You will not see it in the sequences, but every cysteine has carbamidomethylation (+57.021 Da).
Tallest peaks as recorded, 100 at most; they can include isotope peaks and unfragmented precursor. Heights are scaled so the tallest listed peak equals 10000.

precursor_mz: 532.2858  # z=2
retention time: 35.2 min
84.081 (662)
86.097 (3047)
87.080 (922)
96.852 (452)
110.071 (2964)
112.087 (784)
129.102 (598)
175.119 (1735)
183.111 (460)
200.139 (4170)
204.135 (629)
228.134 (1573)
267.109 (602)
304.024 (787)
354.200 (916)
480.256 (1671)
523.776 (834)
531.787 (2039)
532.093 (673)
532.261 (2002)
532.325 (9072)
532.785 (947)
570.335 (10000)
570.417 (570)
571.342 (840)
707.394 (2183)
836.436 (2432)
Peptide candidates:
  NIEHPAQVR 99%
Elemental formula: C45H74N16O14; Mass error: +0.0 ppm; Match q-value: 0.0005; Protein's organism: Pseudomonas aeruginosa; Stretches of unproven order: N1-I2, P5-V8
Peak identities: 86.097 is imm L/I, 110.071 is imm H, 112.087 is imm R-17, 175.119 is y1, 200.139 is a2, 228.134 is b2, 267.109 is internal EH, 354.200 is y6(2+), 523.776 is prec-17(2+), 570.335 is y5, 571.342 is y5 M+1, 707.394 is y6, 836.436 is y7

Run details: Origin (species): Pseudomonas aeruginosa PAO1. The sample: strain: PAO1; material: cell lysate; medium: iron-starvation medium. The protease used was trypsin. The instrument in this experiment was Q Exactive.